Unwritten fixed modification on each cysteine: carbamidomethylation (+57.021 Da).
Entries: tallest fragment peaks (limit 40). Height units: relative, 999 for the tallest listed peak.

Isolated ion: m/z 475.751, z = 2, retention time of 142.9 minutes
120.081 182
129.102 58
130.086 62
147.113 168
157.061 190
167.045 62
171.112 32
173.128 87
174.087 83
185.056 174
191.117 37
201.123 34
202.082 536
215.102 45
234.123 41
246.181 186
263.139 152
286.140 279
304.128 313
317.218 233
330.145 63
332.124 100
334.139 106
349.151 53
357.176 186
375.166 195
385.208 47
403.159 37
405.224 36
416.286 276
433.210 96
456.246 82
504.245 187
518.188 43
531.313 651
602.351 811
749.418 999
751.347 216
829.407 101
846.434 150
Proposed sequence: SNFADVAVK [confident]
Formula: C42H67N11O14 | Calculated monoisotopic mass: 949.4869 Da | Explained intensity: 76% | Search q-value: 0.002 | Precursor neutral mass: 949.487 Da
Fragment assignments: 147.11: y1+, 246.18: y2+, 317.22: y3+, 416.29: y4+, 531.31: y5+, 602.35: y6+, 749.42: y7+, 202.08: b2+, 349.15: b3+, 129.10: y1-H2O+, 130.09: y1-NH3+, 846.43: y8-NH3+, 185.06: b2-NH3+, 332.12: b3-NH3+, 403.16: b4-NH3+, 518.19: b5-NH3+, 174.09: a2+, 171.11: internal VA, 215.10: internal DV, 286.14: internal ADV, 334.14: internal FAD, 357.18: internal ADVA, 385.21: internal DVAV, 433.21: internal FADV, 120.08: F immonium

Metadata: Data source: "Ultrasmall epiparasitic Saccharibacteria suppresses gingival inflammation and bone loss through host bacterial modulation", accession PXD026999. The sample comes from Schaalia odontolytica. Digestion of the proteins employed trypsin. MS used: Orbitrap Fusion.